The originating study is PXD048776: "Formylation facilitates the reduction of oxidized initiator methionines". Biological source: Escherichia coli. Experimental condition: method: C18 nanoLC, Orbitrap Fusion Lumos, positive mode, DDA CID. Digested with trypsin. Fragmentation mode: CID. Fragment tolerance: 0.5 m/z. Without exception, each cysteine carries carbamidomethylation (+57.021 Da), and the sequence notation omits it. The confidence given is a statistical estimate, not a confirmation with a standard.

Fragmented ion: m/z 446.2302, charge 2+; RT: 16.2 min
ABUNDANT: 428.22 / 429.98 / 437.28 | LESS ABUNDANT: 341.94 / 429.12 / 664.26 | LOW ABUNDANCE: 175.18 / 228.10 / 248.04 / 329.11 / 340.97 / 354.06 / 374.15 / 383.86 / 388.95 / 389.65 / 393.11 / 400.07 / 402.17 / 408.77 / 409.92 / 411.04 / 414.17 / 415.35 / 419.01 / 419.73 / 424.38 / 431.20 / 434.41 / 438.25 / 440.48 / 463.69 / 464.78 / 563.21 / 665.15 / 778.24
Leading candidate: LNTSNNTK
Confidence: fairly confident, 90%
Calculated mass: 890.4458 Da
Precursor error: +0.1 ppm
Share of listed intensity explained: 29%
Backbone bonds with an ion: 2 of 7
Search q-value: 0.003
From protein: Endolytic peptidoglycan transglycosylase RlpA (rlpA, Q8XBQ1)
Position in protein: 156-163
Taxon: Escherichia coli
Marked peaks: 228.10 (b2+) | 437.28 (precursor-H2O++) | 563.21 (y5+) | 664.26 (y6+) | 665.15 (y6+ isotope)